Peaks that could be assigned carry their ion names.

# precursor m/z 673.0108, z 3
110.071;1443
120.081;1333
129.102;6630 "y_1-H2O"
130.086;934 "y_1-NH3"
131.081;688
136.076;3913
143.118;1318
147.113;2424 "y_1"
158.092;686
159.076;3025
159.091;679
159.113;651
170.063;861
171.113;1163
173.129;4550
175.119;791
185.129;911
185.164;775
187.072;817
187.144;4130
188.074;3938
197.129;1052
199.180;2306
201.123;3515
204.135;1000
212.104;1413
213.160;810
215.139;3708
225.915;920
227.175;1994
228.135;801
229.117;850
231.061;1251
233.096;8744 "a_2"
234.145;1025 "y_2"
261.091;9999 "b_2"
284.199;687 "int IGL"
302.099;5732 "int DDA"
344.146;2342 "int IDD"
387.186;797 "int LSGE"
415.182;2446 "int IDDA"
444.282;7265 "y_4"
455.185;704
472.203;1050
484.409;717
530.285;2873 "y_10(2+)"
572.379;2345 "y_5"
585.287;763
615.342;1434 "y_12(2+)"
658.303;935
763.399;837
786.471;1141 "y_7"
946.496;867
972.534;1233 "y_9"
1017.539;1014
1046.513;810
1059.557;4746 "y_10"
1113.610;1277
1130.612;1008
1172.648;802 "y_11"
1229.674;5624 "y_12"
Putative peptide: MEIDDAIGLSGEDVKPLSK (99%)
PTMs: none; Theoretical neutral mass: 2016.0085 Da; Error: +1.0 ppm; Intensity explained: 53%; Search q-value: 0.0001; Precursor neutral mass: 2016.011 Da

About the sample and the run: The sample is from Solanum lycopersicum. Digestion was done with trypsin. Recorded on Q Exactive.